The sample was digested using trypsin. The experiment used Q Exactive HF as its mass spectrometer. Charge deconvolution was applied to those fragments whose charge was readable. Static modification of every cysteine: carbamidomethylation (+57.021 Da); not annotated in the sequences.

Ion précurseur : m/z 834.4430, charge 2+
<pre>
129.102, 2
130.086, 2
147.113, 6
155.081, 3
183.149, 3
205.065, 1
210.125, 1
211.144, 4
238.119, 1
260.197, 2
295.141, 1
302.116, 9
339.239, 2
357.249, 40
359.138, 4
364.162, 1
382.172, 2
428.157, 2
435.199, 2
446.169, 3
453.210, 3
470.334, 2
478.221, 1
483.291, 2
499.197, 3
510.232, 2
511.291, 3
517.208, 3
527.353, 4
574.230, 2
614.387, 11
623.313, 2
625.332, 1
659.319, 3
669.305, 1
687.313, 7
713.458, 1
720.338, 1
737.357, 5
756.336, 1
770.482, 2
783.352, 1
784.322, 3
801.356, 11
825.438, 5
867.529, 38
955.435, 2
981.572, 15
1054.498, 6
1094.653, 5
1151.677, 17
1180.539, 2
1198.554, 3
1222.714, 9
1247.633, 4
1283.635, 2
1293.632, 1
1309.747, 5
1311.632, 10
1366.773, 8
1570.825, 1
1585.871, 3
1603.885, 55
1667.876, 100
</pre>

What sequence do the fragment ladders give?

From precursor m/z 834.4430 and charge 2+, the neutral mass comes to 1666.871 Da.

y ions: C-terminus first, starting mass water plus a proton (19.018):
y1 147.113: +128.095 = K
y2 260.197: +113.084 = L/I
y3 357.249: +97.052 = P
y4 470.334: +113.085 = L/I
y5 527.353: +57.019 = G
y6 614.387: +87.034 = S
y7 713.458: +99.071 = V
y8 770.482: +57.024 = G
y9 867.529: +97.047 = P
y10 981.572: +114.043 = N
y11 1094.653: +113.081 = L/I
y12 1151.677: +57.024 = G
y13 1222.714: +71.037 = A
y14 1309.747: +87.033 = S
y15 1366.773: +57.026 = G
y17 1570.825: +204.052 = a gap that could be G + M(+15.99)
The last y ion falls 97.05 short of MH+, which corresponds to P

b series from the N-terminal end, starting value H+ (1.007):
b2 155.081: +154.074 = a gap that could be G + P
b3 302.116: +147.035 = M(+15.99)
b4 359.138: +57.022 = G
b5 446.169: +87.031 = S
b6 517.208: +71.039 = A
b7 574.230: +57.022 = G
b8 687.313: +113.083 = L/I
b9 801.356: +114.043 = N
b11 955.435: +154.079 = a gap that could be G + P
b12 1054.498: +99.063 = V
b14 1198.554: +144.056 = a gap that could be G + S
b15 1311.632: +113.078 = L/I
MH+ less water exceeds the last b ion by 338.24, corresponding to a gap, not read here

b 155.081 plus y 1570.825 differs from the neutral mass plus two protons by 57.02 = G

Record: peptide PGM(+15.99)GSAGLNPGVSGLPLK, matched; mass 1666.871 Da, calculated. The masses do not tell L from I, so that choice is not read from the ladders.

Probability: 0.99
Fragment matches: prec at 1667.876, y3 at 357.249, y9 at 867.529, y12 at 1151.677, y10 at 981.572, b9 at 801.356, y6 at 614.387, b15 at 1311.632, b3 at 302.116, y13 at 1222.714, y15 at 1366.773, b8 at 687.313, y1 at 147.113, b12 at 1054.498, prec-H2O(2+) at 825.438, b9-CH4SO at 737.357, y11 at 1094.653, y14 at 1309.747, b4 at 359.138, b15-CH4SO at 1247.633, internal LP at 211.144, y5 at 527.353, b2 at 155.081, b6-H2O at 499.197, b5 at 446.169, internal PGVSGL at 511.291, b6 at 517.208, b14 at 1198.554, internal LP-CO at 183.149, b6-CH4SO at 453.210, a8 at 659.319, b9-NH3 at 784.322, b8-CH4SO at 623.313, y1-H2O at 129.102, y8 at 770.482, b5-CH4SO at 382.172, b5-H2O at 428.157, y1-NH3 at 130.086, b7-CH4SO at 510.232, b14-H2O at 1180.539, y3-H2O at 339.239, a15 at 1283.635, y2 at 260.197, y4 at 470.334, b7 at 574.230, b11 at 955.435, b4-CH4SO at 295.141, b3-CH4SO at 238.119, internal GM(+15.99) at 205.065, b8-H2O at 669.305, b15-H2O at 1293.632, y17 at 1570.825, b9-H2O at 783.352, y7 at 713.458